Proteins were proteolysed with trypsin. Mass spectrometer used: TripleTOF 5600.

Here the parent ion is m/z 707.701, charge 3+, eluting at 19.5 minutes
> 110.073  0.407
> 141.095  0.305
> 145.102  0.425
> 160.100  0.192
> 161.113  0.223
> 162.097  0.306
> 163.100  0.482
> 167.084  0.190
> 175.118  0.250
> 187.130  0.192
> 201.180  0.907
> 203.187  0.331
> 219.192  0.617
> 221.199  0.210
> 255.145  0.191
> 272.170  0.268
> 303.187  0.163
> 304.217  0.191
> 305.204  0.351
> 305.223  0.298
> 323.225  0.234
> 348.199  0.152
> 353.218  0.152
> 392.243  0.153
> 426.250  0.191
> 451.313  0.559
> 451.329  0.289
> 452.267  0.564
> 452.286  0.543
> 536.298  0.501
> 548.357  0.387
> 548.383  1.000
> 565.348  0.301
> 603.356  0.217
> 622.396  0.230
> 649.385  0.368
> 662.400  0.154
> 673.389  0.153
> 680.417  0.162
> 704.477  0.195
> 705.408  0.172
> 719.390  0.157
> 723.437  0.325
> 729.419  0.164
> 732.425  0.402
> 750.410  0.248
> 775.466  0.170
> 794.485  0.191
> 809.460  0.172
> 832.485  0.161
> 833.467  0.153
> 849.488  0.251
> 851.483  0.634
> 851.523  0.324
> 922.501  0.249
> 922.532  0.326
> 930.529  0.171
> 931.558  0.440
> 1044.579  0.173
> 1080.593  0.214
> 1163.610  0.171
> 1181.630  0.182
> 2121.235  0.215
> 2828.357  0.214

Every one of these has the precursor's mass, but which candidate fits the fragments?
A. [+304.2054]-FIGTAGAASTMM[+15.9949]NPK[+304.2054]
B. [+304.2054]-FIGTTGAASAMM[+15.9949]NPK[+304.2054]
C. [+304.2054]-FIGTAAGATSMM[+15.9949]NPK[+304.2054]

A, i.e. [+304.2054]-FIGTAGAASTMM[+15.9949]NPK[+304.2054].

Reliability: 90%
Other possibilities: [+304.2054]-FIGTAGAASTM[+15.9949]MNPK[+304.2054] (confidence 10%)
Ions assigned under the best match:
y1	451.313
y4	809.460
b1	452.286
b3	622.396
b4	723.437
b5	794.485
b6	851.483
b7	922.532
b9	1080.593
b10	1181.630
b6-H2O	833.467